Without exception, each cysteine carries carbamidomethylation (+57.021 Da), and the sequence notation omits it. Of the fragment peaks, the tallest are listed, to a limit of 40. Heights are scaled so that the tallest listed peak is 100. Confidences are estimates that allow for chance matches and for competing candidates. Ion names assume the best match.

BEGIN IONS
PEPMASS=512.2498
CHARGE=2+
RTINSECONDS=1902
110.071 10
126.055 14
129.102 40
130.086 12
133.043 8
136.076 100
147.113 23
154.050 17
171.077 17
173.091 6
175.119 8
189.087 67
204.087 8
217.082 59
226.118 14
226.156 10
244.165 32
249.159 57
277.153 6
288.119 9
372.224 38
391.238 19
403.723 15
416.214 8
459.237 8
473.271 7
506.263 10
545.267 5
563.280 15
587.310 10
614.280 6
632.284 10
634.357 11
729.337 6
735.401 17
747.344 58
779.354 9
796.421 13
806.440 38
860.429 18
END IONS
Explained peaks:
  147.113 y1 +K
  372.224 y3 +PQ
  473.271 y4 +T
  587.310 y5 +N
  747.344 y6 +C
  860.429 y7 +L
  277.153 b2 +YL
  129.102 y1-H2O
  130.086 y1-NH3
  729.337 y6-H2O
  249.159 a2
  133.043 imm. C(cam)
  136.076 imm. Y
Top hit: YLCNTPQK
Confidence: confident
Competing matches: none
Molecular formula: C44H70N12O14S
Error: -0.5 ppm
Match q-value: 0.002
From protein: Long-chain fatty acid transport protein 2 (Slc27a2, O35488)
Location: 318-325
Taxon: Mus musculus
Precursor neutral mass: 1022.485 Da

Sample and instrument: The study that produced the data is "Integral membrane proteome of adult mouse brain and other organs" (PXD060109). Sample species: Mus musculus. Conditions of this sample: genotype: wild type; material: kidney; extract: integral membrane fraction (carbonate-extracted); time: adult. Proteolytic enzyme: trypsin.